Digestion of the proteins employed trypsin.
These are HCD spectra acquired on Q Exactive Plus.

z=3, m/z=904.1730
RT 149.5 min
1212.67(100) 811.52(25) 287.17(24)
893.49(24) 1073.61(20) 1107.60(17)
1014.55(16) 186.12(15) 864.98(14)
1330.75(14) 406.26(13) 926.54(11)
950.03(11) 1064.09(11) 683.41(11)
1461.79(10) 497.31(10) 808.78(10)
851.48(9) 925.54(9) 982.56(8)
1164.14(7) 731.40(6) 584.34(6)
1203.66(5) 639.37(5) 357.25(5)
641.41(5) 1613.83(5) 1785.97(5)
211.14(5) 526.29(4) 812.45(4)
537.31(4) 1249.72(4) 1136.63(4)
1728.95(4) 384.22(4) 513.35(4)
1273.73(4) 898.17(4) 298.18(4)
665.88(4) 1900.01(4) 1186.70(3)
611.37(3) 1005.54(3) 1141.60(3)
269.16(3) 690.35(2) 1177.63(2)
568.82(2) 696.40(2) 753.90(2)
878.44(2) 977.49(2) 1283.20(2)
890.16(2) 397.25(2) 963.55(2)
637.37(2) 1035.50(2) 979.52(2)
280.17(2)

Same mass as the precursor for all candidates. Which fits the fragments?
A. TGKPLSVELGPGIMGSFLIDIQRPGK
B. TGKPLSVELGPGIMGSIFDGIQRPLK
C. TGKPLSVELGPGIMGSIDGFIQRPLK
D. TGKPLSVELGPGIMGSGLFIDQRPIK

Answer: B, TGKPLSVELGPGIMGSIFDGIQRPLK. The counts of b and y ions that match are 29 for A, 37 for B, 34 for C and 32 for D.

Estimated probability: 99%
Matched peaks: [(357.25, "y3"), (513.35, "y4"), (641.41, "y5"), (811.52, "y7"), (406.26, "y7++"), (926.54, "y8"), (1073.61, "y9"), (537.31, "y9++"), (1186.70, "y10"), (1273.73, "y11"), (637.37, "y11++"), (1330.75, "y12"), (665.88, "y12++"), (1461.79, "y13"), (731.40, "y13++"), (1728.95, "y16"), (864.98, "y16++"), (1785.97, "y17"), (893.49, "y17++"), (950.03, "y18++"), (1014.55, "y19++"), (1064.09, "y20++"), (1107.60, "y21++"), (1164.14, "y22++"), (1212.67, "y23++"), (808.78, "y23+++"), (851.48, "y24+++"), (287.17, "b3"), (384.22, "b4"), (497.31, "b5"), (584.34, "b6"), (683.41, "b7"), (812.45, "b8"), (925.54, "b9"), (982.56, "b10"), (1136.63, "b12"), (568.82, "b12++"), (1249.72, "b13"), (1177.63, "b23++"), (1005.54, "y19-H2O++"), (1203.66, "y23-H2O++"), (269.16, "b3-H2O"), (753.90, "b16-H2O++"), (898.17, "precursor-H2O+++"), (186.12, "int(GK)"), (211.14, "int(PL)"), (280.17, "int(PLS-H2O)"), (298.18, "int(PLS)"), (397.25, "int(PLSV)"), (526.29, "int(PLSVE)"), (639.37, "int(PLSVEL)")]